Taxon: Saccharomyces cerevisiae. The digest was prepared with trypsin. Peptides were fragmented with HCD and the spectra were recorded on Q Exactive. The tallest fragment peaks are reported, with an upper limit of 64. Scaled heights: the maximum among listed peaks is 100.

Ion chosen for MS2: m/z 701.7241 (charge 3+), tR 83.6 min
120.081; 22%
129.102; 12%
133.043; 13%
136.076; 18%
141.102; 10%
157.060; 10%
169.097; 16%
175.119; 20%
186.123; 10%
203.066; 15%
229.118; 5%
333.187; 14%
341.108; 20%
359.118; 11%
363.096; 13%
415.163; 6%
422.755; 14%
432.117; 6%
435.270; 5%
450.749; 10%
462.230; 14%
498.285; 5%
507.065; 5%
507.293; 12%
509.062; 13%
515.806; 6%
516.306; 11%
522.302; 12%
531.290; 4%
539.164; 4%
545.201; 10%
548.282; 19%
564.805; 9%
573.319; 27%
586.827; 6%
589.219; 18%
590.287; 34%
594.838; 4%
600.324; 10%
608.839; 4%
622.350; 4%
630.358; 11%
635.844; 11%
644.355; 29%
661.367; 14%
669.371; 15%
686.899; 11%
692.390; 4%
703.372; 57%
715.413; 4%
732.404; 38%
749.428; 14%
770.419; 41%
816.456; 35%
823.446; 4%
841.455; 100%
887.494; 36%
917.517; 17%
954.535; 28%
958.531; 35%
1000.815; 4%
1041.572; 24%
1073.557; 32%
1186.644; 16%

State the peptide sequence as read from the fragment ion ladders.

Converting the precursor at m/z 701.7241 (3+) to neutral mass gives 2102.150 Da.

Stepping through the y ions from the C-terminus, beginning from water plus a proton (19.018):
y1 175.119: +156.101 = R
y3 333.187: +158.068 = a gap that may be A + S, or G + T (this step gives no order)
y4 462.230: +129.043 = E
y5 590.287: +128.057 = Q
y6 703.372: +113.085 = L/I
y7 816.456: +113.084 = L/I
y8 887.494: +71.038 = A
y9 958.531: +71.037 = A
y10 1073.557: +115.026 = D
y11 1186.644: +113.087 = L/I
Taking the last y ion from MH+ leaves 916.51 = an unread stretch

The b-ion series, read from the N-terminus, with a start of 1.007 (one proton):
b 548.282: +547.275 = an unread stretch
b 661.367: +113.085 = L/I
b 732.404: +71.037 = A
b 917.517: +185.113 = K(+57.02)

Combined: {547.275}LAK(cam)LDAALLQE{158.068}R. These steps give only the mass of each gap. L is written for L/I.

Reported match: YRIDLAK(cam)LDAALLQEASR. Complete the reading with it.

YRID accounts for the 547.275 gap (calc. 547.275).
AS accounts for the 158.068 gap (calc. 158.069).
The whole peptide comes to 2102.148 Da, against 2102.150 measured.

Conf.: probable, 90%
What each peak is: imm Y 136.076, y1 175.119, internal ID 229.118, y3 333.187, b7-NH3^2 450.749, y4 462.230, b8-NH3^2 507.293, b8^2 515.806, b4 548.282, b9-NH3^2 564.805, b9^2 573.319, y5 590.287, b10-NH3^2 600.324, b10^2 608.839, b11-NH3^2 635.844, b11^2 644.355, b5 661.367, b12-NH3^2 692.390, y6 703.372, b6 732.404, y7 816.456, y8 887.494, b7 917.517, y9 958.531, y10 1073.557, y11 1186.644